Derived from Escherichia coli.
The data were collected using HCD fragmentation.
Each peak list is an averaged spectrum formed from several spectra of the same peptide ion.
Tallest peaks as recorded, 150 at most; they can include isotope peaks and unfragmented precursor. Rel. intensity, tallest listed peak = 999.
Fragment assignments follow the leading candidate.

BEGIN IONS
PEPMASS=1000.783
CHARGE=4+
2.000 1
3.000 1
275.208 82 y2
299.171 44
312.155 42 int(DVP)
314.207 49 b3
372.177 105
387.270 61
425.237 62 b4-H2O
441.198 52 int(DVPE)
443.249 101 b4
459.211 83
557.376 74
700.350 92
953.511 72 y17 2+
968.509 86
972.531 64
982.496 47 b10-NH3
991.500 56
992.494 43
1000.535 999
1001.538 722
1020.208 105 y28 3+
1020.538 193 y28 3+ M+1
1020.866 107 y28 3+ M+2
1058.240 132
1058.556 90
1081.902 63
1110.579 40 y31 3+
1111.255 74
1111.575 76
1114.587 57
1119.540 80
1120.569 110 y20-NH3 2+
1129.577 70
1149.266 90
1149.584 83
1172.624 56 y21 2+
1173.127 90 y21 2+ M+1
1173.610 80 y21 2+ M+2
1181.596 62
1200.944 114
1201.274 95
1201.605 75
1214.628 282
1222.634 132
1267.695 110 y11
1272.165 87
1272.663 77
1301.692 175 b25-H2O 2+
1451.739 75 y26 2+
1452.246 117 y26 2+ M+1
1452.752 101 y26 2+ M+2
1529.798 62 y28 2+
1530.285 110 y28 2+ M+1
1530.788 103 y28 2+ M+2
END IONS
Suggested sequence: LISELN[Deamidated]SALGVTC[Carbamidomethyl]VVVSHDVPEVLSIADHAWILADKK (confidence 0.90)
Modified residues: deamidation on N6 and carbamidomethylation on C13; Elemental formula: C179H291N45O56S; Calculated monoisotopic mass: 3999.1027 Da; Order not fixed by the main ion series: L1-S3, L5-N6, S7-L9, G10-V11, T12-V16, S17-V20, P21-I26, A27-D35